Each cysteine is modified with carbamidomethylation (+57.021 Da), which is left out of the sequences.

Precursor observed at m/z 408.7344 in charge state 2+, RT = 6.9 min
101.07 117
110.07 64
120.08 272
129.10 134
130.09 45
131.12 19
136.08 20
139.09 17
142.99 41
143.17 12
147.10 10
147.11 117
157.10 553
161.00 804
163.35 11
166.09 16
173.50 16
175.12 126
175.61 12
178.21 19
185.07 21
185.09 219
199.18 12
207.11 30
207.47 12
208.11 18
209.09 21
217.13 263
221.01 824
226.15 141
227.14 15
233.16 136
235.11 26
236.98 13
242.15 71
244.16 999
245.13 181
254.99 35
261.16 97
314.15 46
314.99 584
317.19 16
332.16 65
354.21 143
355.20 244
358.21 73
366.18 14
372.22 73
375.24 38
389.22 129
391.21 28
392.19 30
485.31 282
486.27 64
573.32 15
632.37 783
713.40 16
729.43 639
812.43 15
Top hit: SPFLQPK
Certainty: 99%
Modifications: none | Formula: C39H61N9O10 | Calculated mass: 815.4541 Da | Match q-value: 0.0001 | Precursor neutral mass: 815.454 Da
Labelled peaks: y1 147.11; y2 244.16; y3 372.22; y4 485.31; y5 632.37; y6 729.43; b2 185.09; b3 332.16; y1-H2O 129.10; y1-NH3 130.09; y2-H2O 226.15; y2-NH3 227.14; y3-H2O 354.21; y3-NH3 355.20; b3-H2O 314.15; a2 157.10; int PF-CO 217.13; int FL-CO 233.16; int LQ 242.15; int PF 245.13; int FL 261.16; int PFL 358.21; int FLQ 389.22; int PFLQ 486.27; imm(Q) 101.07; imm(F) 120.08

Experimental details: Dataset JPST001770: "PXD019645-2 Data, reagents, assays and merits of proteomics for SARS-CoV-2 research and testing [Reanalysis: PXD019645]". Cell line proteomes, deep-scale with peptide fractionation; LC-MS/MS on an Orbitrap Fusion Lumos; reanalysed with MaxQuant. Enzyme used for proteolysis: trypsin. Instrument: Orbitrap Fusion Lumos.